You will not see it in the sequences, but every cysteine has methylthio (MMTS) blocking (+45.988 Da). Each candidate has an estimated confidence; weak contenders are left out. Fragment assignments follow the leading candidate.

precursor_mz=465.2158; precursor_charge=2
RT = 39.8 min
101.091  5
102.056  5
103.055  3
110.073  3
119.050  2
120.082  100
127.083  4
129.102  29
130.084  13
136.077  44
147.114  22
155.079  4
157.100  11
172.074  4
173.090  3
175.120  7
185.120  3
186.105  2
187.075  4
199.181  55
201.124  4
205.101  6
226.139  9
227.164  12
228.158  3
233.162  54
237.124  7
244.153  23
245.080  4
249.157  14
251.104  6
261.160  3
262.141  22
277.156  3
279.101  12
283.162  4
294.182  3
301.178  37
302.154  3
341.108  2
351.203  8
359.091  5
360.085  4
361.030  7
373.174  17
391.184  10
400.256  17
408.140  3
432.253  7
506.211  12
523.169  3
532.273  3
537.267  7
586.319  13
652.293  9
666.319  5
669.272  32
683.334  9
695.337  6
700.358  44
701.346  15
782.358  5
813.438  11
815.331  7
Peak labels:
y1 +K: 147.11
y2 +D: 262.14
y3 +E: 391.18
y4 +D: 506.21
y5 +Y: 669.27
y6 +I: 782.36
b2 +FI: 261.16
y1-H2O: 129.10
y1-NH3: 130.08
y3-H2O: 373.17
internal DE: 245.08
internal YD-CO: 251.10
internal IY: 277.16
internal YD: 279.10
internal YDE: 408.14
internal YDED: 523.17
E immonium: 102.06
F immonium: 120.08
Y immonium: 136.08
Candidate: FIYDEDK 99%
Modified residues: none
Precursor error: -0.8 ppm
Share of listed intensity explained: 42%
Bond coverage: 6 of 6
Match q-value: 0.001
Observed mass: 928.417 Da

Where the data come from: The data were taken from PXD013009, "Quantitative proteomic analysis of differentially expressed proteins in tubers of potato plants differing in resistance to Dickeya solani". organism=Solanum tuberosum. The sample: material: tuber tissue. Digestion protease: trypsin. Spectra were acquired on Q Exactive.